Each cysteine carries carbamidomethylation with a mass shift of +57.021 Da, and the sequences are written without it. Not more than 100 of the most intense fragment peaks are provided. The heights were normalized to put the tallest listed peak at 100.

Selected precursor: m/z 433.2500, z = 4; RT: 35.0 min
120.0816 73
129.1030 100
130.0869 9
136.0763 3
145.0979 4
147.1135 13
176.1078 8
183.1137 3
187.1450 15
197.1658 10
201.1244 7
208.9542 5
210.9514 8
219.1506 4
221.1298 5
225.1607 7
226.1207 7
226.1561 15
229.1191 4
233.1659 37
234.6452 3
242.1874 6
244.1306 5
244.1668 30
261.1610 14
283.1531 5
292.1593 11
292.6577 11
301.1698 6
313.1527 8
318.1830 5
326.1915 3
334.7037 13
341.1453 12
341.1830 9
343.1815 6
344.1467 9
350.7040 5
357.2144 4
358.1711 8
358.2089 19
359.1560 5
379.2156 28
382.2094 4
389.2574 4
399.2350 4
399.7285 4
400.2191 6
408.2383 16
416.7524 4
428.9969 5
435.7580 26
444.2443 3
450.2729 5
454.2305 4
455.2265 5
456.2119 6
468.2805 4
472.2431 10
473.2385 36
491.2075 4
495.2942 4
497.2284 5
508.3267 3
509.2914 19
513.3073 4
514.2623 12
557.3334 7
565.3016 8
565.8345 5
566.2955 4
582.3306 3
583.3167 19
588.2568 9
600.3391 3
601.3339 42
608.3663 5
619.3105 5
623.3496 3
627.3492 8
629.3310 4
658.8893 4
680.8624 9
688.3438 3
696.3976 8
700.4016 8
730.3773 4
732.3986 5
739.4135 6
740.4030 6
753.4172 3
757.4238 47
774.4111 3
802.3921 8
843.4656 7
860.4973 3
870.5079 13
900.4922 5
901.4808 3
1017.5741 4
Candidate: KLKDDLFLGVKDNPK [fairly confident, 90%]
Mods: none | Calculated mass: 1728.9774 Da | Share of listed intensity explained: 72% | Source protein: Histone-lysine N-methyltransferase SMYD1 (SMYD1, Q8NB12) | Protein positions: 282-296 | Taxon: Homo sapiens | Order taken from the database: K1-L2
Peak annotations: 147.1135 y1, 244.1668 y2, 358.2089 y3, 473.2385 y4, 601.3339 y5, 301.1698 y5++, 700.4016 y6, 350.7040 y6++, 757.4238 y7, 379.2156 y7++, 870.5079 y8, 435.7580 y8++, 1017.5741 y9, 509.2914 y9++, 565.8345 y10++, 623.3496 y11++, 680.8624 y12++, 242.1874 b2, 600.3391 b5, 357.2144 b6++, 860.4973 b7, 129.1030 y1-H2O, 130.0869 y1-NH3, 226.1561 y2-H2O, 341.1830 y3-NH3, 455.2265 y4-H2O, 456.2119 y4-NH3, 292.6577 y5-NH3++, 739.4135 y7-H2O, 740.4030 y7-NH3, 225.1607 b2-NH3, 468.2805 b4-NH3, 234.6452 b4-NH3++, 582.3306 b5-H2O, 583.3167 b5-NH3, 292.1593 b5-NH3++, 696.3976 b6-NH3, 843.4656 b7-NH3, 428.9969 precursor-NH3++++, 201.1244 int. DL-CO, 229.1191 int. DL, 233.1659 int. LF-CO, 244.1306 int. KD, 261.1610 int. LF, 318.1830 int. FLG, 344.1467 int. DDL, 358.1711 int. KDN, 359.1560 int. KDD, 400.2191 int. GVKD, 472.2431 int. LKDD, 120.0816 F immonium

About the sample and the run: Material from Homo sapiens was analysed. Enzyme used for proteolysis: trypsin. Ions fragmented via HCD.